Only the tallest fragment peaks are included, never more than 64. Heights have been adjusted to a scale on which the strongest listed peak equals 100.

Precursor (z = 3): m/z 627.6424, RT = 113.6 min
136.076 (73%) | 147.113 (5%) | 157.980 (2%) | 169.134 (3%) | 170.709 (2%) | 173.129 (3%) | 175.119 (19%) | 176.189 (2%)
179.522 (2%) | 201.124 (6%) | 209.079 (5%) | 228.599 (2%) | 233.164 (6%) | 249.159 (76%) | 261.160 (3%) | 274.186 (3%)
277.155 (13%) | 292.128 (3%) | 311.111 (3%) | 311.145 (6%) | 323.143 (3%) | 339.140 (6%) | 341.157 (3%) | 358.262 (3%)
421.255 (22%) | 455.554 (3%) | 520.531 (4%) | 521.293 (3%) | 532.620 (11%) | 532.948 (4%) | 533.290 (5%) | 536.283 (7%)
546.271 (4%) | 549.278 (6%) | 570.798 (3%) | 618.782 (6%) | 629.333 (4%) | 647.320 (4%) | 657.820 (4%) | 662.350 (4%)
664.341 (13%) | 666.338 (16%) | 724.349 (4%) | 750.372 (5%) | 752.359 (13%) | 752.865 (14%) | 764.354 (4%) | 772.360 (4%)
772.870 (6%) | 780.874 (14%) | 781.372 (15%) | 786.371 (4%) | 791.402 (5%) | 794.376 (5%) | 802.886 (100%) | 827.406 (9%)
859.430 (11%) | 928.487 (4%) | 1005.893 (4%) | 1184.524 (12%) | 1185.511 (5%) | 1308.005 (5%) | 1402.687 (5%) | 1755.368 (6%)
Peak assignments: no assignments
Assignment: no confident match
Neutral mass: 1879.905 Da

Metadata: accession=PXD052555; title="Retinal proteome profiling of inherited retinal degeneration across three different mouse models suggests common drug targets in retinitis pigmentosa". Sample organism: Mus musculus. Experimental condition: material: retina; genotype: Pde6b rd10 homozygous; health: retinitis pigmentosa model; time: postnatal day 38; setting: dark rearing to postnatal day 28, then cyclic light rearing for 9 days; sex: female. Proteins were subjected to digestion with trypsin. Fragmentation by HCD; spectra measured on Q Exactive.